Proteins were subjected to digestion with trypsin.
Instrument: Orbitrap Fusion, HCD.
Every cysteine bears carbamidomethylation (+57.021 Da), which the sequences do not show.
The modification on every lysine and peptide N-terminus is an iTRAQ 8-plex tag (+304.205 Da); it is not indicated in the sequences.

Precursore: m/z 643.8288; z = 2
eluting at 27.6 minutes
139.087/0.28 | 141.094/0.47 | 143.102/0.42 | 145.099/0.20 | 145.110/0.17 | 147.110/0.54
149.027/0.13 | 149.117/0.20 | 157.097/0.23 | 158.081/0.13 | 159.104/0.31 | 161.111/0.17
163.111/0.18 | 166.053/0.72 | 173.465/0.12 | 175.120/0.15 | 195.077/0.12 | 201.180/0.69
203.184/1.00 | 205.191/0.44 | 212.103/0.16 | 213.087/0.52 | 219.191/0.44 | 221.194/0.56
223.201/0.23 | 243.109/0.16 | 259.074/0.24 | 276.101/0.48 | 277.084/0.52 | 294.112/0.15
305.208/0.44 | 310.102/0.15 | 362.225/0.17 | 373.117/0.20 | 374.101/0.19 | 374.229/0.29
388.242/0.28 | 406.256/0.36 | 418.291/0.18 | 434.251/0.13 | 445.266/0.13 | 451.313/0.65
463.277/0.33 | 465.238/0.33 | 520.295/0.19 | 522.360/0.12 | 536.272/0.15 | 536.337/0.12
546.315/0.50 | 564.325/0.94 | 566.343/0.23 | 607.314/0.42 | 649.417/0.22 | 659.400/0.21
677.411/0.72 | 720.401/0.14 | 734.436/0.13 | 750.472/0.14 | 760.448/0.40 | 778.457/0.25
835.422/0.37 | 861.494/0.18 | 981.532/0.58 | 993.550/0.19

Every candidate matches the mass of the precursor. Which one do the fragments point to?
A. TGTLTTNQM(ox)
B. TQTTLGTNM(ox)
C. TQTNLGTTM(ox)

A
Ion types: b and y; matched: 8 for A, 2 for B and 2 for C.

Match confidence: 99%
Fragment annotation:
m/z 166.053: y1
m/z 294.112: y2
m/z 406.256: b1
m/z 463.277: b2
m/z 564.325: b3
m/z 677.411: b4
m/z 778.457: b5
m/z 993.550: b7
m/z 276.101: y2-H2O
m/z 277.084: y2-NH3
m/z 445.266: b2-H2O
m/z 546.315: b3-H2O
m/z 659.400: b4-H2O
m/z 760.448: b5-H2O
m/z 861.494: b6-H2O
m/z 536.337: a3
m/z 649.417: a4